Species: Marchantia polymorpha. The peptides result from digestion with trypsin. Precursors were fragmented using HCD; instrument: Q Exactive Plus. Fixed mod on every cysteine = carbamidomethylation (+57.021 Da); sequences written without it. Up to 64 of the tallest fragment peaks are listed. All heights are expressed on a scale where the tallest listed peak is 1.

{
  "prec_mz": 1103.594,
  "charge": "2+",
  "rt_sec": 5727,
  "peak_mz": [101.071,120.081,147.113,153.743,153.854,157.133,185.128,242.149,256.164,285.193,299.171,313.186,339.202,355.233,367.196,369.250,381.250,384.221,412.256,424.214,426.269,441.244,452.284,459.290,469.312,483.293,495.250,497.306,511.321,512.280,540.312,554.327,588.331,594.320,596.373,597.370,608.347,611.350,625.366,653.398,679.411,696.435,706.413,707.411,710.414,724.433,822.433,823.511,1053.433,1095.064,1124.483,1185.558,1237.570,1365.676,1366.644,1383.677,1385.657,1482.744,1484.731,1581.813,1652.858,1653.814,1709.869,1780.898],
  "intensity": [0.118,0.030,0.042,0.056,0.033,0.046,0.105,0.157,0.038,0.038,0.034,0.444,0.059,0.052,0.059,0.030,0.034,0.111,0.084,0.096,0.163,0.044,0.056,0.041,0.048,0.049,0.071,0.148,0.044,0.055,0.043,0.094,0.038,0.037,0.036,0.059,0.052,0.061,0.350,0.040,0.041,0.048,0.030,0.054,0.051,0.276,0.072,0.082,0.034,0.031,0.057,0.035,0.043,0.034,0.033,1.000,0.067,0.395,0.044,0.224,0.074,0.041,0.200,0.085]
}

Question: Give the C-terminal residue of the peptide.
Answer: K (lysine).

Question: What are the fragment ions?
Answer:
| m/z | ion |
|---|---|
| 1383.68 | y12 |
| 313.19 | b3 |
| 1482.74 | y13 |
| 625.37 | b7 |
| 724.43 | b8 |
| 1581.81 | y14 |
| 1709.87 | y16 |
| 426.27 | b4 |
| 242.15 | LQ internal |
| 497.31 | b5 |
| 101.07 | immonium Q |
| 185.13 | b2 |
| 554.33 | b6 |
| 1780.90 | y17 |
| 1652.86 | y15 |
| 822.43 | y7 |
| 597.37 | a7 |
| 707.41 | b8-NH3 |
| 355.23 | LQL internal |
| 469.31 | a5 |
| 696.44 | a8 |
| 157.13 | a2 |
| 147.11 | y1 |
| 459.29 | y4 |
| 588.33 | y5 |
| 285.19 | a3 |
| 1365.68 | y12-H2O |
| 299.17 | AGAV internal |
| 1366.64 | y12-NH3 |
| 1095.06 | precursor-NH3++ |
| 120.08 | immonium F |

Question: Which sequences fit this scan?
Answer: ALQLAGAVVPTSFESFEQAIK
How sure: firm, 99%

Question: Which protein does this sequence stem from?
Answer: ATP citrate synthase (AXG93_1217s1090, A0A176VT24), residues 291 to 311; the same sequence is also encoded elsewhere (other genes: 1).